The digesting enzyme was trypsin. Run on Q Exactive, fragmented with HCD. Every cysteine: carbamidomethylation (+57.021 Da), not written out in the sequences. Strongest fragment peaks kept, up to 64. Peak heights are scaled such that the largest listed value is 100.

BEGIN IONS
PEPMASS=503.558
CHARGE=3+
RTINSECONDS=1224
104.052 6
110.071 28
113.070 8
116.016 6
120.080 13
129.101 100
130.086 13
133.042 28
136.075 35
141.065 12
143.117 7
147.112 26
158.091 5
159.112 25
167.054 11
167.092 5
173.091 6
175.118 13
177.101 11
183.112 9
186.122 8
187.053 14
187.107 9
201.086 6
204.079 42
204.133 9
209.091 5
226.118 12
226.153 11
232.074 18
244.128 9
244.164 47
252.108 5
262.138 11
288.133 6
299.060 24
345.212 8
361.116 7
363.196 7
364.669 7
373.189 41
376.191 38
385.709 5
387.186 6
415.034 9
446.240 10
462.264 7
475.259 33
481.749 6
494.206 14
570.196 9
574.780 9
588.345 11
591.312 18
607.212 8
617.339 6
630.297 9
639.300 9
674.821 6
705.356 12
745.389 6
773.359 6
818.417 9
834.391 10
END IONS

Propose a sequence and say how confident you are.
1) CAEADKESCLTPK, high, 99%

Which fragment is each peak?
y1-H2O: 129.101
y1-NH3: 130.086
a1: 133.042
y1: 147.112
a2: 204.079
y2-H2O: 226.153
b2: 232.074
y2: 244.164
y3: 345.212
b3: 361.116
y8^2+: 481.749
y10^2+: 574.780
y11-H2O^2+: 630.297
y11^2+: 639.300
y12^2+: 674.821
y6: 705.356
y7: 834.391

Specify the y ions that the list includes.
y1, y2, y3, y6, y7, y8, y10, y11 and y12.